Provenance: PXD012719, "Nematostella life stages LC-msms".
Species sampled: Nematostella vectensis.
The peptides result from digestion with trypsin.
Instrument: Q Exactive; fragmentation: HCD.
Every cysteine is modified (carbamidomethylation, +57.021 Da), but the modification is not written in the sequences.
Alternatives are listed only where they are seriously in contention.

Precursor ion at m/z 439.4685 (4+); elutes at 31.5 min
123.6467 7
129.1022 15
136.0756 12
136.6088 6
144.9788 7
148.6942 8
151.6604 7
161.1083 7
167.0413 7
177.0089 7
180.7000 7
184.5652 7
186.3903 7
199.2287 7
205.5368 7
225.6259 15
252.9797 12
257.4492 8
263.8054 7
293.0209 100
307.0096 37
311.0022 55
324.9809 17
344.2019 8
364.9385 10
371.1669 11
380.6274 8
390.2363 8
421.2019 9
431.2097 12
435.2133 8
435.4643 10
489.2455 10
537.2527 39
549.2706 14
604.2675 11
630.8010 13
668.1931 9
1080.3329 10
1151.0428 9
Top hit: KQTHYDKLHDENAR, 90%
PTMs: none
Theoretical neutral mass: 1753.8496 Da
Bonds covered: 5 of 13
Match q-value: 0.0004
From protein: FERM domain-containing protein (NEMVEDRAFT_v1g247943, A7SXF9)
Observed mass: 1753.845 Da
Stretches of unproven order: K1-H4, D6-L8, E11-R14
Annotation:
123.6467 7 ?
129.1022 15 ?
136.0756 12 imm. Y
136.6088 6 ?
144.9788 7 ?
148.6942 8 ?
151.6604 7 ?
161.1083 7 ?
167.0413 7 ?
177.0089 7 ?
180.7000 7 ?
184.5652 7 ?
186.3903 7 ?
199.2287 7 ?
205.5368 7 ?
225.6259 15 ?
252.9797 12 ?
257.4492 8 ?
263.8054 7 ?
293.0209 100 ?
307.0096 37 ?
311.0022 55 ?
324.9809 17 ?
344.2019 8 ?
364.9385 10 ?
371.1669 11 y6++
380.6274 8 ?
390.2363 8 ?
421.2019 9 ?
431.2097 12 ?
435.2133 8 p-NH3++++
435.4643 10 p-NH3++++ iso1
489.2455 10 y4+
537.2527 39 ?
549.2706 14 y9++
604.2675 11 y5+
630.8010 13 y10++
668.1931 9 ?
1080.3329 10 ?
1151.0428 9 ?